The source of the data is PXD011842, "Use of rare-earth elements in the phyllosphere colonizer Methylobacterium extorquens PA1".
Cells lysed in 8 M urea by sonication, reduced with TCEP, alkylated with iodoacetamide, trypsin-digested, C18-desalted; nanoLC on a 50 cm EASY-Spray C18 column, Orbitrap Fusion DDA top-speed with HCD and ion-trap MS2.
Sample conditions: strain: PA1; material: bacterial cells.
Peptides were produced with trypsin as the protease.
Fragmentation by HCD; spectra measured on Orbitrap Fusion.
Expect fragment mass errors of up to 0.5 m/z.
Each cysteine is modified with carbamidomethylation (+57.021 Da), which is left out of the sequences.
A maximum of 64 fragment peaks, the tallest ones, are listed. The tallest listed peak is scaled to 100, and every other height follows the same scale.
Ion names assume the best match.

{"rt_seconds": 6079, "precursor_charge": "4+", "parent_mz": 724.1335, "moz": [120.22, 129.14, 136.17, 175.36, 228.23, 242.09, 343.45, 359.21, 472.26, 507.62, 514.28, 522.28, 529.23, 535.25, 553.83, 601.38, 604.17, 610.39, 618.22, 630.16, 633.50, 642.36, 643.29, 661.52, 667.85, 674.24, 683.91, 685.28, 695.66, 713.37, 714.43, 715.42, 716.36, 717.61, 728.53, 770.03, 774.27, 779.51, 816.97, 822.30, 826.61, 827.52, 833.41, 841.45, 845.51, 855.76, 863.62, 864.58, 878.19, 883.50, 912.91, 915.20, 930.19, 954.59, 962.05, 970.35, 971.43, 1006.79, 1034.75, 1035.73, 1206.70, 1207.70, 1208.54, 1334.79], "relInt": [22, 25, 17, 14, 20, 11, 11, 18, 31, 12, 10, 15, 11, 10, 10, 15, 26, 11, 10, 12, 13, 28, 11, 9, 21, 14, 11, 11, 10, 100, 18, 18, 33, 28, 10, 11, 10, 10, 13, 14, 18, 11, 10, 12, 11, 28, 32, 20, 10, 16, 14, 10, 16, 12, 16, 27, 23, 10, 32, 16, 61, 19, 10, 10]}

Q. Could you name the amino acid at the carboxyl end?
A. Arginine, i.e. R.

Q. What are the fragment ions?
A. y1 175.36, y3 359.21, y5 601.38, y6 716.36, y7 863.62, y10 1206.70, y11 1334.79, y12++ 717.61, y13++ 774.27, y14++ 855.76, y15++ 912.91, y18++ 1034.75, b5 529.23, b6 642.36, b7 713.37, b8 826.61, b9 883.50, b10 954.59, b11++ 535.25, b13++ 674.24, b4 or y4 472.26, imm(F) 120.22, imm(Y) 136.17, b6 iso1 643.29, b7 iso1 714.43, b8 iso1 827.52, y7 iso1 864.58, y10 iso1 1207.70

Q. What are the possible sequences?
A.
1) DRAEGLALGADDYIVKPFVFDELLAR (0.99)

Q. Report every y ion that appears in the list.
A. y1, y3, y5, y6, y7, y10, y11, y12, y13, y14, y15 and y18.

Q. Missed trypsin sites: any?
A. No cut occurred after R2, so the count is 1.